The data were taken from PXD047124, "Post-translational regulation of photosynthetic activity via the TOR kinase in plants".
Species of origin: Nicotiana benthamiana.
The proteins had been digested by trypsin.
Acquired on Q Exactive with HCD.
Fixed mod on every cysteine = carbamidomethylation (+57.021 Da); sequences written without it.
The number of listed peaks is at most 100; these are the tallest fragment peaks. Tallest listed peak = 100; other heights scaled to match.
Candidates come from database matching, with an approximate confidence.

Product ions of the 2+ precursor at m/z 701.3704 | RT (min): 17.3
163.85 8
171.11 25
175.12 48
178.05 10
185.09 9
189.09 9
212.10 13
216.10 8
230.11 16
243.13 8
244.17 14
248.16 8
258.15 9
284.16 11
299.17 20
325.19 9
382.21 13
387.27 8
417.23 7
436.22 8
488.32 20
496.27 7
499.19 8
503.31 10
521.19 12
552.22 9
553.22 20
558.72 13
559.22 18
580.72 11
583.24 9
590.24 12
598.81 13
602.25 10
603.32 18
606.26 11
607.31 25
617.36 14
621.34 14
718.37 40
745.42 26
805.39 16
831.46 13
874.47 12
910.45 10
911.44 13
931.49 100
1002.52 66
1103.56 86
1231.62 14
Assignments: [(175.12, "y1"), (387.27, "y3"), (488.32, "y4"), (617.36, "y5"), (745.42, "y6"), (874.47, "y7"), (931.49, "y8"), (1002.52, "y9"), (1103.56, "y10"), (1231.62, "y11"), (171.11, "b2"), (299.17, "b3"), (607.31, "y11-18(2+)"), (382.21, "b4-18"), (212.10, "QT-18 internal"), (230.11, "QT internal")]
First choice: AVQTAGEQETLVR [99%]
Modifications: none; Molecular formula: C58H100N18O22; Explained intensity: 56%; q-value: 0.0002; Order not fixed by the main ion series: A1-V2, L11-V12